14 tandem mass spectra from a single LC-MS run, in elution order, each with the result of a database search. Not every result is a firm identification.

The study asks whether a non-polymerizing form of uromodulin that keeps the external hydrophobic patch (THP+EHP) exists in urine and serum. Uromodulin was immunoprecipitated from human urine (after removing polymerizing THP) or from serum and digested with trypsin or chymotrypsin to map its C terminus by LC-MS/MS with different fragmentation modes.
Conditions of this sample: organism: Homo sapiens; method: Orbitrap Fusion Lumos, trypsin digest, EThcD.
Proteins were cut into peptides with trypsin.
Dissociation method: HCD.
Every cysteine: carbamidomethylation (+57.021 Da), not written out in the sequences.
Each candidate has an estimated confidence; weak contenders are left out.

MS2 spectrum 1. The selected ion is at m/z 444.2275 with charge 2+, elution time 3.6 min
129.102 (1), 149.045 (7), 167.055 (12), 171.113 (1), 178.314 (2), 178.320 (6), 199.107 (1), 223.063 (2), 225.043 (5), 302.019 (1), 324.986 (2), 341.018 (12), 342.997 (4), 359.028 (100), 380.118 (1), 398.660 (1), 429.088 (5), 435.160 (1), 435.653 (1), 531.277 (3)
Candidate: ASPTPSEAK (low, 60%)
Ion assignments:
y5	531.277
y1-H2O	129.102

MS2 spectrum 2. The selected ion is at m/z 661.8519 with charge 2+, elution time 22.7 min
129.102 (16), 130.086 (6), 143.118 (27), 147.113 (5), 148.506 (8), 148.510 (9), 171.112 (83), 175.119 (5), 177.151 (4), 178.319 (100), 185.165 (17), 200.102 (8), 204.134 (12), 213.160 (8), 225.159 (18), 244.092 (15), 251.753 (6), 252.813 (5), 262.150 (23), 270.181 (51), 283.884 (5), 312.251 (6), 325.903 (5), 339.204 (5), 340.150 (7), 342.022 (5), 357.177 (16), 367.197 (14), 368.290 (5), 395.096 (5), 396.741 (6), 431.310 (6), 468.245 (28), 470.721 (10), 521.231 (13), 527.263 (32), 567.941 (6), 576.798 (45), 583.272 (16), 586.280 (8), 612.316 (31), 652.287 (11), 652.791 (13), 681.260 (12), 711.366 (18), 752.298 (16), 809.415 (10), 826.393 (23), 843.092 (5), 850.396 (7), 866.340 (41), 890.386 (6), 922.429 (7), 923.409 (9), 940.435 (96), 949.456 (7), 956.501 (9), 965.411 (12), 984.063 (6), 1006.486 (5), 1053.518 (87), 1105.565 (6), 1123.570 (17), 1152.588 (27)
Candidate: VAVINDKDTYGK (very high, 99%)
Molecular formula: C58H95N15O20 | Monoisotopic mass: 1321.6878 Da | Precursor mass error: +1.1 ppm | Residues whose order the peaks leave open: none
Ion assignments:
y8	940.435
y9	1053.518
b2	171.112
b3	270.181
y10 2+	576.798
y9 2+	527.263
y11 2+	612.316
y4	468.245
a2	143.118
y10	1152.588
y7	826.393
y6	711.366
int(VI-CO)	185.165
y1-H2O	129.102
y5	583.272
y3	367.197
y2	204.134
y8 2+	470.721
y8-NH3	923.409
b9	956.501
int(VI)	213.160
y8-H2O	922.429
y1-NH3	130.086
y1	147.113

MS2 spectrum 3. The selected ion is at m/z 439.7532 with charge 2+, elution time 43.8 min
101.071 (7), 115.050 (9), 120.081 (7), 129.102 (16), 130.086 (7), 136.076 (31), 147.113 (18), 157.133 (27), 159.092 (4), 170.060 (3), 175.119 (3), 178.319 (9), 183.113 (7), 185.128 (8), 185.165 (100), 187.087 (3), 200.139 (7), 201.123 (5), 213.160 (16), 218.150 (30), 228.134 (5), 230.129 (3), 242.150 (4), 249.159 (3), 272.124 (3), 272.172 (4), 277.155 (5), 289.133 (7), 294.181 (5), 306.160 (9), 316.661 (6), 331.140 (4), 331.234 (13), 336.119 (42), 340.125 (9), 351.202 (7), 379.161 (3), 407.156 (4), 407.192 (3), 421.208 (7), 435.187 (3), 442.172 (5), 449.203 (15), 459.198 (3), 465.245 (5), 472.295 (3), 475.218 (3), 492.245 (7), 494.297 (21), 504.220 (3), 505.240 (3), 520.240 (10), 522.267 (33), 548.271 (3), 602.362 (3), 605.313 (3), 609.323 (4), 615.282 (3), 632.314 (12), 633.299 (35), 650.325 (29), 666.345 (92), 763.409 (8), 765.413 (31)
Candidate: LVGDYLAK (very high, 99%)
Molecular formula: C41H67N9O12 | Monoisotopic mass: 877.4909 Da | Precursor mass error: +1.1 ppm | Residues whose order the peaks leave open: none
Ion assignments:
a2	185.165
y6	666.345
int(GDY)	336.119
y7	765.413
imm Y	136.076
y2	218.150
int(LA-CO)	157.133
y4	494.297
y1	147.113
y1-H2O	129.102
b2	213.160
int(GDYL)	449.203
y3	331.234
int(LA)	185.128
y1-NH3	130.086
y2-H2O	200.139
y2-NH3	201.123
int(YL)	277.155
y5	609.323
int(YL-CO)	249.159
int(VGD)	272.124
b5	548.271
int(VGDY)	435.187

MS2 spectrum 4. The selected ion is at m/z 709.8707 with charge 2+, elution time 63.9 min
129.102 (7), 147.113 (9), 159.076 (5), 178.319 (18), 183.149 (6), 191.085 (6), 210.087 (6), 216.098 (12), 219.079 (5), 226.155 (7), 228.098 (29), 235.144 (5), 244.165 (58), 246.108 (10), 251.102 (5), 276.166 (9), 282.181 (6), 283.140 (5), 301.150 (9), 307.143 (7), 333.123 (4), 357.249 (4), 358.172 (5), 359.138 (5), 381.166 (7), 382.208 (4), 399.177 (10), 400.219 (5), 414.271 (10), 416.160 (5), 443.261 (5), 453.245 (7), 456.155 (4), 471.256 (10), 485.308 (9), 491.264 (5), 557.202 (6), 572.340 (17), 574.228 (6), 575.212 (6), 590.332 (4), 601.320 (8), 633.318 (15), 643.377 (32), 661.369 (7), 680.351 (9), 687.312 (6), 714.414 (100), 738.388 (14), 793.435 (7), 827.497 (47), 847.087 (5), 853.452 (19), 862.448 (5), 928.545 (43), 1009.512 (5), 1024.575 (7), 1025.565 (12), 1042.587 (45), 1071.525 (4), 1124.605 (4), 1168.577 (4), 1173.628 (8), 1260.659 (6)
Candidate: GTSMNTIAASAGLPK (very high, 99%)
Molecular formula: C59H103N17O21S | Monoisotopic mass: 1417.7235 Da | Precursor mass error: +2.3 ppm | Residues whose order the peaks leave open: G1-T2
Ion assignments:
y8	714.414
y2	244.165
y9	827.497
y11	1042.587
y10	928.545
y7	643.377
b3-H2O	228.098
y6	572.340
int(NT)	216.098
y11-NH3	1025.565
y4	414.271
b3	246.108
int(AASA)	301.150
y5	485.308
y1	147.113
y12	1173.628
y11-H2O	1024.575
y2-H2O	226.155
y1-H2O	129.102
int(SM-CO)	191.085
y13	1260.659
b7-H2O	687.312
b6-NH3	575.212
b6-H2O	574.228
int(NTIA)	400.219
int(SM)	219.079
b2	159.076
b4-H2O	359.138
int(SMN)	333.123
y3	357.249

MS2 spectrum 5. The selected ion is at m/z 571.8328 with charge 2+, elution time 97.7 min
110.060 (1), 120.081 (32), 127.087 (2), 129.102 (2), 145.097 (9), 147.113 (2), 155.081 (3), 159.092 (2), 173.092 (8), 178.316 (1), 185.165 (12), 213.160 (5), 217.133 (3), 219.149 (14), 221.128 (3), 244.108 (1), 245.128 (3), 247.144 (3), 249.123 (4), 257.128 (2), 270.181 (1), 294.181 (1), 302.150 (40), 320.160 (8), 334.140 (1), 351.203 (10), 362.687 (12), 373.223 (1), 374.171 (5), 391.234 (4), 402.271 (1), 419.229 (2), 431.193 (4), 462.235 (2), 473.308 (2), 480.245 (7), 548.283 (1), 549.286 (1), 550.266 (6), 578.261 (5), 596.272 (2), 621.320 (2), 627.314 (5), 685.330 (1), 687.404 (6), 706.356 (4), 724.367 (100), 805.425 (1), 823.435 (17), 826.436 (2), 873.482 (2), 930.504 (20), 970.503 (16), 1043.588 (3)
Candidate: VLGWDVAGVVK (high, 90%)
Molecular formula: C54H87N13O14 | Monoisotopic mass: 1141.6495 Da | Precursor mass error: +1.3 ppm | Residues whose order the peaks leave open: D5-V6, G8-V10
Ion assignments:
y9	930.504
a2	185.165
y7	687.404
b2	213.160
y10	1043.588
y1	147.113
y8	873.482
y5	473.308
imm W	159.092
y1-H2O	129.102
y4	402.271
b3	270.181
Another precursor seems to contribute: ATFVPFEGFK [z=2] - b2 173.092, y2 294.181, b3 320.160, y3 351.203, b4 419.229, y4 480.245, y5 627.314, y6 724.367, y7 823.435, y8 970.503

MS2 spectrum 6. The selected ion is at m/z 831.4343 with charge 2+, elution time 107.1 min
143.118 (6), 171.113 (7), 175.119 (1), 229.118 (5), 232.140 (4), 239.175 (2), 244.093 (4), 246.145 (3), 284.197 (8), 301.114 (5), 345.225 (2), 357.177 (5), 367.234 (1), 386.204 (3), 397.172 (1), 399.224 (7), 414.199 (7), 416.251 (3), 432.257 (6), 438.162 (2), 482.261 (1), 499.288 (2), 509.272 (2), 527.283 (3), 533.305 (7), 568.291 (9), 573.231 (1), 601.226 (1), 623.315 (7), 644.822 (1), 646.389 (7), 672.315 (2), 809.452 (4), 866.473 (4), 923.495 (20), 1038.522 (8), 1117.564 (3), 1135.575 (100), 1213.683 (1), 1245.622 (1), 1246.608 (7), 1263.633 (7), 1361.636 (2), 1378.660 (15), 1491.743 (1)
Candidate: GLIDQPDGGYLTSLGR (high, 90%)
Molecular formula: C72H116N20O25 | Monoisotopic mass: 1660.8420 Da | Precursor mass error: +7.2 ppm | Residues whose order the peaks leave open: G1-L2
Ion assignments:
y11	1135.575
y9	923.495
y13	1378.660
y11 2+	568.291
y10	1038.522
b3	284.197
y5	533.305
b4	399.224
y12-NH3	1246.608
y12-H2O 2+	623.315
y6	646.389
b2	171.113
y12	1263.633
a2	143.118
y4	432.257
int(ID)	229.118
int(IDQ)	357.177
y2	232.140
int(DQ)	244.093
y7	809.452
y8	866.473
b5	527.283
y11-H2O	1117.564
a5	499.288
b5-H2O	509.272
y13-NH3	1361.636
y3	345.225
y1	175.119
y12-H2O	1245.622
y14	1491.743

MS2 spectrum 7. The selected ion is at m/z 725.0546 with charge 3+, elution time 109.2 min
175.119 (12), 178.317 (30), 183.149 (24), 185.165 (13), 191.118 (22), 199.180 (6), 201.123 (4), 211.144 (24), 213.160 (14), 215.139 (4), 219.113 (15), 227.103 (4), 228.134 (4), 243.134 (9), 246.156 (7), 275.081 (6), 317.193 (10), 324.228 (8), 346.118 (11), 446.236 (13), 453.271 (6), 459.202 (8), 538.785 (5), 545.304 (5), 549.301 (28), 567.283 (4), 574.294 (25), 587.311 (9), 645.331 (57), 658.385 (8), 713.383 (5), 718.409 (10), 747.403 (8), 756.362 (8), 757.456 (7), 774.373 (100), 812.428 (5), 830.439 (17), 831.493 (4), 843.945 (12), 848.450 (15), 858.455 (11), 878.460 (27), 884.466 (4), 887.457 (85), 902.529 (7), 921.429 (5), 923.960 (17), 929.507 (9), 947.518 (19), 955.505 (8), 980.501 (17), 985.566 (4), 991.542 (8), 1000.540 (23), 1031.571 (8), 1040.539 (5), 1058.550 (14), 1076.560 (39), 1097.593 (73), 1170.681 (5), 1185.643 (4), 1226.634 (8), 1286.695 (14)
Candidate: AFADKLTTVEPLIEAQEAAR (very high, 99%)
Molecular formula: C96H157N25O32 | Monoisotopic mass: 2172.1426 Da | Precursor mass error: -0.3 ppm | Residues whose order the peaks leave open: A1-F2, A3-T7
Ion assignments:
y7	774.373
y8	887.457
y10	1097.593
y6	645.331
b10	1076.560
y10 2+	549.301
y5	574.294
int(PL-CO)	183.149
int(PL)	211.144
y9	1000.540
a2	191.118
b9	947.518
b8-H2O	830.439
b8	848.450
b2	219.113
b12	1286.695
b10-H2O	1058.550
y4	446.236
y1	175.119
y3	317.193
b9-H2O	929.507
b11 2+	587.311
int(IE)	243.134
b7	747.403
b18-H2O 2+	955.505
y11	1226.634
int(PLI)	324.228
y7-H2O	756.362
y2	246.156
int(EPLI)	453.271
b10 2+	538.785
y15-NH3 2+	812.428
int(EP)	227.103
int(TV)	201.123
int(LT)	215.139

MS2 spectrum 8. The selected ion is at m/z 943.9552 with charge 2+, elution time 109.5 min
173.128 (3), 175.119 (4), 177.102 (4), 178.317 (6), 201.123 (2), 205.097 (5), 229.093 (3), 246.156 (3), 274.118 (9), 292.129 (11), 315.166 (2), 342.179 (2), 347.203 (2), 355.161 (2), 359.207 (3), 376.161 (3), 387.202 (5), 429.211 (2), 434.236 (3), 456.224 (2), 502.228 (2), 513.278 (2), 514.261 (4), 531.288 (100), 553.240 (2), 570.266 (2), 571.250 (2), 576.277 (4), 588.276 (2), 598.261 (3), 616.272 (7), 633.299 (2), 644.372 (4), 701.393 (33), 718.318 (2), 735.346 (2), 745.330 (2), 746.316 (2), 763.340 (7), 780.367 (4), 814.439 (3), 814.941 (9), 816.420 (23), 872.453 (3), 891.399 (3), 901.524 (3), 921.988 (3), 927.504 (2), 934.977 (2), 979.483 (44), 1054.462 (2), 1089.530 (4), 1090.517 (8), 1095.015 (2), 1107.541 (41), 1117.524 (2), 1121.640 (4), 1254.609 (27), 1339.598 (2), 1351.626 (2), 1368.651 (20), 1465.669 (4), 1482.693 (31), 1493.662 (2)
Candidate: GFSINNFQYDGIPSTAR (very high, 99%)
Molecular formula: C84H123N23O27 | Monoisotopic mass: 1885.8959 Da | Precursor mass error: -0.0 ppm | Residues whose order the peaks leave open: G1-F2
Ion assignments:
y5	531.288
y9	979.483
y10	1107.541
y7	701.393
y13	1482.693
y11	1254.609
y8	816.420
y12	1368.651
b3	292.129
b3-H2O	274.118
y10-NH3	1090.517
b6-NH3	616.272
b7-NH3	763.340
b4-H2O	387.202
b2	205.097
y13-NH3	1465.669
y10-H2O	1089.530
b7	780.367
y1	175.119
y5-NH3	514.261
a2	177.102
y6	644.372
int(NN)	229.093
int(NNF)	376.161
int(SI-CO)	173.128
y4	434.236
y2	246.156
b8-NH3	891.399
y3	347.203
y12-NH3	1351.626
b5-NH3	502.228
int(SINN)	429.211
int(SI)	201.123
int(SIN)	315.166
int(NFQY)	553.240
b12-NH3	1339.598
int(INN)	342.179
b6	633.299
y5-H2O	513.278
b9-NH3	1054.462

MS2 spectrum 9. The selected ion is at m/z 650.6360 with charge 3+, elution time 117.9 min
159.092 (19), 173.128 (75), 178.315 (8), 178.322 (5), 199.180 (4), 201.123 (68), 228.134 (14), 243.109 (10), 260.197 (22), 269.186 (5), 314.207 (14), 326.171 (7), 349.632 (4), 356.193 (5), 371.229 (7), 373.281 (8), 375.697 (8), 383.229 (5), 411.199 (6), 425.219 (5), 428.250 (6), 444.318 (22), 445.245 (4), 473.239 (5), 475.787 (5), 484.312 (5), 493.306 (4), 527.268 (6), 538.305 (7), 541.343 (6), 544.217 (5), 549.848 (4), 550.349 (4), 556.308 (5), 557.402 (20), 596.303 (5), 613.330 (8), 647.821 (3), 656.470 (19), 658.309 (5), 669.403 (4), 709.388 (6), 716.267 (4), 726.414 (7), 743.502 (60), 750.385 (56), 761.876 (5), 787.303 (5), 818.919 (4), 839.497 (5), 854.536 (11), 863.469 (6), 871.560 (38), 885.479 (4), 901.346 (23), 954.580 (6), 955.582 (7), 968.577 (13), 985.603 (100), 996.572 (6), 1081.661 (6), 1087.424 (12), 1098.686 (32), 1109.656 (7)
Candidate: THDM[Oxidation]NTANWIPDLFMK (high, 90%)
Molecular formula: C86H128N22O26S2 | Monoisotopic mass: 1948.8812 Da | Precursor mass error: +2.6 ppm | Residues whose order the peaks leave open: T1-T6, P11-D12, F14-K16
Ion assignments:
y6	750.385
b8	901.346
imm W	159.092
b9	1087.424
y6 2+	375.697
y4	538.305
y7	863.469
b9 2+	544.217
b7	787.303
y3	425.219
b6-H2O 2+	349.632
b6	716.267
Another precursor seems to contribute: SLINQSVIAILK [z=2] - b2 201.123, y2 260.197, b3 314.207, y3 373.281, b4 428.250, y4 444.318, b5 556.308, y5 557.402, y6 656.470, y7 743.502, y8 871.560, y9 985.603, y10 1098.686

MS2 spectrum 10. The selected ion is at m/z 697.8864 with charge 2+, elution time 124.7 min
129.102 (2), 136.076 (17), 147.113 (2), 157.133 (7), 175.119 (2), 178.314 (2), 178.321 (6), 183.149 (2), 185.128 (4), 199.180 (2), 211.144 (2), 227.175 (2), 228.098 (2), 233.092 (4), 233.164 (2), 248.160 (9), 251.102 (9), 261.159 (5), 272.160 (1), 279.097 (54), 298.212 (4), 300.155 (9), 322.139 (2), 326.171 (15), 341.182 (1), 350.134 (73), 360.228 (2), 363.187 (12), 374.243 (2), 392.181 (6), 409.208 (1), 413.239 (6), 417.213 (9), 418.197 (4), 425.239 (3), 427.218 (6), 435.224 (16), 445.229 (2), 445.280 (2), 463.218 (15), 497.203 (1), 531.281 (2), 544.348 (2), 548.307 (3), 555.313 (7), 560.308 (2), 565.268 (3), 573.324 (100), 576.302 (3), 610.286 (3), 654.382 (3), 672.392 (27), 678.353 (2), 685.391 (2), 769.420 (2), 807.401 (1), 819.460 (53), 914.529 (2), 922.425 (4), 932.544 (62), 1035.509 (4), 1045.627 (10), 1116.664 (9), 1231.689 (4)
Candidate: YDAILFVPIDTK (high, 90%)
Molecular formula: C67H103N13O19 | Monoisotopic mass: 1393.7493 Da | Precursor mass error: +6.4 ppm | Residues whose order the peaks leave open: P8-I9
Ion assignments:
y5	573.324
b3	350.134
y8	932.544
b2	279.097
y7	819.460
y6	672.392
imm Y	136.076
a4	435.224
b4	463.218
int(PID)	326.171
y3	363.187
y9	1045.627
int(DAI)	300.155
y2	248.160
a2	251.102
y10	1116.664
int(AI-CO)	157.133
y5-H2O	555.313
int(PIDT)	427.218
int(DAIL)	413.239
int(LF)	261.159
int(AI)	185.128
int(AIL)	298.212
y11	1231.689
a5	548.307
int(VPID)	425.239
b5	576.302
y6-H2O	654.382
int(LFV)	360.228
int(PI-CO)	183.149
y1-H2O	129.102
int(ILF)	374.243
int(AILF)	445.280
int(PI)	211.144
int(IL)	227.175
int(IL-CO)	199.180
y8-H2O	914.529
y1	147.113
a3	322.139
int(LF-CO)	233.164

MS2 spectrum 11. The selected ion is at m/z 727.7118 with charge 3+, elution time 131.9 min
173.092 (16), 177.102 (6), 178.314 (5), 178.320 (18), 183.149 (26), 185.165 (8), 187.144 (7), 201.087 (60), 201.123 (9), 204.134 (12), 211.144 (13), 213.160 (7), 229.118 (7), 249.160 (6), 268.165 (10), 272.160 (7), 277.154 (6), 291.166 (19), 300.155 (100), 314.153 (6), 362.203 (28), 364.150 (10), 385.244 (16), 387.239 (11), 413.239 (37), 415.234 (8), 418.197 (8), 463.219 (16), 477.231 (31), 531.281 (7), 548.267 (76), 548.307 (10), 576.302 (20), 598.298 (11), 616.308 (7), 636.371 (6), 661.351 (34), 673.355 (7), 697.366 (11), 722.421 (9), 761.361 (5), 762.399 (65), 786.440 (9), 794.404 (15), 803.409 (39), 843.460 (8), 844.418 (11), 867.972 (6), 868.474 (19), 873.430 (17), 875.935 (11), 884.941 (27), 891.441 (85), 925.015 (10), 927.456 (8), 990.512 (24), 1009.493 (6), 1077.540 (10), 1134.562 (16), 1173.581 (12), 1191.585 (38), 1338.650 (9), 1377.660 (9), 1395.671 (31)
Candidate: AEVIYPIGFGGSVETLADASGK (low, 45%) or AEVIYPIGFGGSVETIADASGK (low, 45%)
Mass alone cannot separate the I and L versions.
Ion assignments (best match):
b3	300.155
y9	891.441
y6	548.267
y8	762.399
b2	201.087
y17 2+	803.409
b4	413.239
y7	661.351
y15	1395.671
y5	477.231
y4	362.203
y18 2+	884.941
int(PI-CO)	183.149
b5	576.302
y3	291.166
y9-H2O	873.430
a2	173.092
a4	385.244
y12	1134.562
y17-H2O 2+	794.404
int(PI)	211.144
y2	204.134
y18-H2O 2+	875.935
int(PIG)	268.165
a5	548.307
y11	1077.540
int(EV-CO)	201.123
b7	786.440
y15-H2O	1377.660
y14	1338.650
int(VI-CO)	185.165
b8	843.460
int(PIGF)	415.234
b6	673.355
int(EV)	229.118
int(VI)	213.160
a3	272.160
int(IY-CO)	249.160
int(IY)	277.154

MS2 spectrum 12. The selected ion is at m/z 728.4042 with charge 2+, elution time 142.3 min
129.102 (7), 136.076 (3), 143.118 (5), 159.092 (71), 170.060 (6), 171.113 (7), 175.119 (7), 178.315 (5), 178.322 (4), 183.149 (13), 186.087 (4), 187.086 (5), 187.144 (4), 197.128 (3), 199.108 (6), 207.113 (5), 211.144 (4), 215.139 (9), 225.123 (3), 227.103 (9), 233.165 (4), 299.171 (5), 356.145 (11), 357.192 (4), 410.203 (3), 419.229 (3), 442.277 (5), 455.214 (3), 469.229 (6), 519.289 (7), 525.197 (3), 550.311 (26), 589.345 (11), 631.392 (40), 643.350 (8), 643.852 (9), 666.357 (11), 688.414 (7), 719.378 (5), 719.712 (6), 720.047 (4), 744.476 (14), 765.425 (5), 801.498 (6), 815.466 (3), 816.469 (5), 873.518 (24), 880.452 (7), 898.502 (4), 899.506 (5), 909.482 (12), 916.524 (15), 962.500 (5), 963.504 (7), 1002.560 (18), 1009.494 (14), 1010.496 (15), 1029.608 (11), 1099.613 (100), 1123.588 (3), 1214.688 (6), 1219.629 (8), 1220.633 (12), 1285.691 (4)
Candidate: AVWPEELPLFVR (very high, 99%)
Molecular formula: C71H106N16O17 | Monoisotopic mass: 1454.7922 Da | Precursor mass error: +1.1 ppm | Residues whose order the peaks leave open: A1-V2, P8-V11
Ion assignments:
y9	1099.613
imm W	159.092
y5	631.392
y9 2+	550.311
y7	873.518
y8	1002.560
y6	744.476
int(LP-CO)	183.149
int(PEE)	356.145
y10 2+ M+1	643.852
int(PE)	227.103
y10 2+	643.350
y1	175.119
b2	171.113
int(PEEL)	469.229
int(PE-CO)	199.108
a2	143.118
b3	357.192
y10	1285.691
int(LP)	211.144
Another precursor seems to contribute: ELGQLDLVFGPLR [z=2] - y4 442.277, y5 589.345, y6 688.414, y7 801.498, y8 916.524, y9 1029.608, y11 1214.688

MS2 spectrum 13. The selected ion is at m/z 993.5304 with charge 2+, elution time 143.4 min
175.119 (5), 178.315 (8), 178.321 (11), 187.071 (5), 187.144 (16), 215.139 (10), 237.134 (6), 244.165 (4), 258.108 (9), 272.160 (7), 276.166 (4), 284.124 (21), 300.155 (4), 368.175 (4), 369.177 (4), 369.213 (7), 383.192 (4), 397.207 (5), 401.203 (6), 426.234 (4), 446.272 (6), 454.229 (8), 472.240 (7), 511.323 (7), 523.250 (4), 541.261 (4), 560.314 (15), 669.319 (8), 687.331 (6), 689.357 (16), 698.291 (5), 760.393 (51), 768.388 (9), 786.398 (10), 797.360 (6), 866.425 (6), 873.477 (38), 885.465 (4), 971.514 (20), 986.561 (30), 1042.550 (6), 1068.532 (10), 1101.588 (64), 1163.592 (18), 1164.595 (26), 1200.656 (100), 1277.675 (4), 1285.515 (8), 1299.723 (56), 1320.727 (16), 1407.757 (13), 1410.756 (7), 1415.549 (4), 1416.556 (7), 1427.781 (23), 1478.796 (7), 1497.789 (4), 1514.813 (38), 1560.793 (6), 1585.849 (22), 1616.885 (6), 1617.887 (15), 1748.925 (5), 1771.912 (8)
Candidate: TLGEASQVVDLLAENGLTR (very high, 99%)
Molecular formula: C84H144N24O31 | Monoisotopic mass: 1985.0429 Da | Precursor mass error: +1.7 ppm | Residues whose order the peaks leave open: T1-L2, G16-L17
Ion assignments:
y11	1200.656
y10	1101.588
y12	1299.723
y7	760.393
y8	873.477
y14	1514.813
y9	986.561
y13	1427.781
y15	1585.849
y6	689.357
a2	187.144
y5	560.314
b2	215.139
b8	786.398
int(GEA)	258.108
b8-H2O	768.388
b7-H2O	669.319
b5-H2O	454.229
y17	1771.912
b3	272.160
y13-NH3	1410.756
b5	472.240
y4	446.272
b7	687.331
b4	401.203
int(GE)	187.071
y1	175.119
b4-H2O	383.192
y14-NH3	1497.789
y2	276.166
b6-H2O	541.261
int(LGE)	300.155
a3	244.165
b9	885.465

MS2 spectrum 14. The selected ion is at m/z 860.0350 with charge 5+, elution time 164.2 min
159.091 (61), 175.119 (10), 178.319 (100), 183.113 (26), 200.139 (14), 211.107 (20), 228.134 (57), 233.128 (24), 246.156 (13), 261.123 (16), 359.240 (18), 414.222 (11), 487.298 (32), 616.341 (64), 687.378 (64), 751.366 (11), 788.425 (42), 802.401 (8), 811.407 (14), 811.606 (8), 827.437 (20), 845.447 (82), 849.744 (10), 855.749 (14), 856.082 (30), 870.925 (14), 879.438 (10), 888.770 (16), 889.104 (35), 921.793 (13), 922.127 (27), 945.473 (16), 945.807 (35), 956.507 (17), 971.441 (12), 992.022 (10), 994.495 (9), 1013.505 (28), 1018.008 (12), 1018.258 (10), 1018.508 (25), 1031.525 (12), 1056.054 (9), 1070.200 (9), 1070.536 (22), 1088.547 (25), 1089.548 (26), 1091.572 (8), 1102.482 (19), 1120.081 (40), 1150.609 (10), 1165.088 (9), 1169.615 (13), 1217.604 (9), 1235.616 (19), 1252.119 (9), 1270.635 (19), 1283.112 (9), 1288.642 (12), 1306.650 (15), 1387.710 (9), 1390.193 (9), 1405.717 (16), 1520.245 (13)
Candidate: LNPYTFELFLKDDAKGDPFINESHVVAFGWGTAEQLAR (high, 90%)
Molecular formula: C199H291N49O58 | Monoisotopic mass: 4295.1328 Da | Precursor mass error: +1.4 ppm | Residues whose order the peaks leave open: L1-N2, P3-D17, P18-V25
Ion assignments:
y8	845.447
y5	616.341
y6	687.378
imm W	159.091
b2	228.134
y7	788.425
y4	487.298
y9-H2O	1013.505
y10 M+1	1089.548
y10	1088.547
int(PY-CO)	233.128
y10-H2O	1070.536
b2-NH3	211.107
y8-H2O	827.437
y11	1235.616
y3	359.240
int(PY)	261.123
y13	1405.717
y12	1306.650
a2	200.139
y2	246.156
y12-H2O	1288.642
y9	1031.525
y8-H2O 2+	414.222
int(PYTFEL)	751.366
y1	175.119
y11-H2O	1217.604
y13-H2O	1387.710
y21 2+	1165.088
b28 3+	1070.200